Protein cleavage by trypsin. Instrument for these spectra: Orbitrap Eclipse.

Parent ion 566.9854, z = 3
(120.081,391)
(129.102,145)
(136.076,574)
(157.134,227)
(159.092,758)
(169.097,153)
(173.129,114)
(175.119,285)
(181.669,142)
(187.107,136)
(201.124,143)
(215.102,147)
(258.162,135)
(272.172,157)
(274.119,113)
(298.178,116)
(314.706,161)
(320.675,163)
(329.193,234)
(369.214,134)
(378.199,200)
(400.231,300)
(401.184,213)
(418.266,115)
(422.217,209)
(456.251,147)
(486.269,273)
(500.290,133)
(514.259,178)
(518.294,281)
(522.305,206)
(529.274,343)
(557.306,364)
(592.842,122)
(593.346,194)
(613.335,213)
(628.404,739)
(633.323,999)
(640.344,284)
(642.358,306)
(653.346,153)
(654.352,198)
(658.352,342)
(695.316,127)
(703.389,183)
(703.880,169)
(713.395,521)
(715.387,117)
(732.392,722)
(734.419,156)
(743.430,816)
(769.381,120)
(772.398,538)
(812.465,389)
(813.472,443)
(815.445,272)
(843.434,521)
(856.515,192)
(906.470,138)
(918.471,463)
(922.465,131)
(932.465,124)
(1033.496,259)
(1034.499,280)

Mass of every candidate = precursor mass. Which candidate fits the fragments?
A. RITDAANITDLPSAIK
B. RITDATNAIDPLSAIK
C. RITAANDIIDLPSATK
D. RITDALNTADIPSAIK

B = RITDATNAIDPLSAIK. Matched b and y ions: 8 for A, 12 for B, 1 for C and 8 for D.

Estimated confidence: firm
Fragment assignments: 743.430 = y7, 628.404 = y6, 772.398 = b7, 843.434 = b8, 557.306 = b5, 658.352 = b6, 640.344 = b6-18, 486.269 = b4, 422.217 = b8^2, 856.515 = y8, 320.675 = b6-18^2, 314.706 = y6^2, 129.102 = y1-18, 201.124 = y4-17^2, 369.214 = internal-PLSA, 715.387 = y14^2, 298.178 = internal-PLS, 418.266 = y4
Probable second peptide in the scan: LSTDPATTVVALEAGPR [z=3] - 175.119 = y1, 272.172 = y2, 329.193 = y3, 400.231 = y4, 529.274 = y5, 642.358 = y6, 713.395 = y7, 812.465 = y8